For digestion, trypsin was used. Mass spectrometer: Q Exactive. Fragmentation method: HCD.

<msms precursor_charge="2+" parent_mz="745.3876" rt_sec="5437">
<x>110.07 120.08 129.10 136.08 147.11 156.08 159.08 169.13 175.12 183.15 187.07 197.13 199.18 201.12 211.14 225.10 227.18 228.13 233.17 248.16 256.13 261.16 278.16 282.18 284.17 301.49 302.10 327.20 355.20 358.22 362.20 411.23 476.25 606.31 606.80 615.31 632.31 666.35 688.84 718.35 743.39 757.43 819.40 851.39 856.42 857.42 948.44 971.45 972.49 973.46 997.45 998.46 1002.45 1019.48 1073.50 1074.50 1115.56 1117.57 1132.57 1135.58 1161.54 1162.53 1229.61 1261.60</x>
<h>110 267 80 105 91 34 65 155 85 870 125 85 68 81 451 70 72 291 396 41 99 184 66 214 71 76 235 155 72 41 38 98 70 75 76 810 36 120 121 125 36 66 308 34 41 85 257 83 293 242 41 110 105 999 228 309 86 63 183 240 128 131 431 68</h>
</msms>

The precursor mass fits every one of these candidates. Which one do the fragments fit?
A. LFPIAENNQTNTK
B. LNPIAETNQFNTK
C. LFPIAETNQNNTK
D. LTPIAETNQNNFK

The answer is C, LFPIAETNQNNTK. Matches among the b and y ions: 12 for A, 5 for B, 14 for C and 2 for D.

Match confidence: 99%
Peak assignments: imm F (120.08) | y1-H2O (129.10) | y1 (147.11) | internal PI-CO (183.15) | internal PI (211.14) | a2 (233.17) | y2 (248.16) | b2 (261.16) | internal PIA (282.18) | b3 (358.22) | y3 (362.20) | internal PIAE (411.23) | y4 (476.25) | y11-H2O++ (606.31) | y11++ (615.31) | y12++ (688.84) | y6 (718.35) | y7 (819.40) | y8 (948.44) | y9-NH3 (1002.45) | y9 (1019.48) | y10 (1132.57) | y11 (1229.61)